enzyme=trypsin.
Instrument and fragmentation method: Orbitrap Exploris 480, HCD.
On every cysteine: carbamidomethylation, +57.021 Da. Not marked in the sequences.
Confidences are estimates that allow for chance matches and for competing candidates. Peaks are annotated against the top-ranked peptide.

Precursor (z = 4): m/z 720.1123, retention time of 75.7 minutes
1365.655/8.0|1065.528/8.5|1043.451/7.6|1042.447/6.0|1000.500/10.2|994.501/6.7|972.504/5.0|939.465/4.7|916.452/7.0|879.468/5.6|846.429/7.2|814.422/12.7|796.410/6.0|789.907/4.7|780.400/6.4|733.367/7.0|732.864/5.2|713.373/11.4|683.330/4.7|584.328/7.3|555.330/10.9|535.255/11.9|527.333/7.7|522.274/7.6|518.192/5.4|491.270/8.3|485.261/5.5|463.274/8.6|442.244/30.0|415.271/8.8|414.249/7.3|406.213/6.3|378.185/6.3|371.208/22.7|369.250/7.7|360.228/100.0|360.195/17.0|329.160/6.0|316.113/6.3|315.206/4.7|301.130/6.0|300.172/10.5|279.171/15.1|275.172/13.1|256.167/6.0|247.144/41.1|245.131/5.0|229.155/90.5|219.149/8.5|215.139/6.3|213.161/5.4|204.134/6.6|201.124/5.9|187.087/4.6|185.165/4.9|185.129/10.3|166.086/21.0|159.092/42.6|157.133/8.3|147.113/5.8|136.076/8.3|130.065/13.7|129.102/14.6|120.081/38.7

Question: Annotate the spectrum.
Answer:
y_1 147.113
y_6 780.400
y_7 879.468
y_8 994.501
y_9 1065.528
y_11 1365.655
y_11^2 683.330
y_12^2 732.864
y_14^2 846.429
y_15^2 939.465
b_4 485.261
b_5 584.328
b_6 713.373
b_7 814.422
b_8 1000.500
y_1-H2O 129.102
b_7-H2O 796.410
a_8 972.504
internal AAW 329.160
imm. F 120.081
imm. W 159.092
y_12^2+i 733.367

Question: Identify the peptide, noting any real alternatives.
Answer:
  RAAWVETWWNLVNWADVSQRFDK - 99%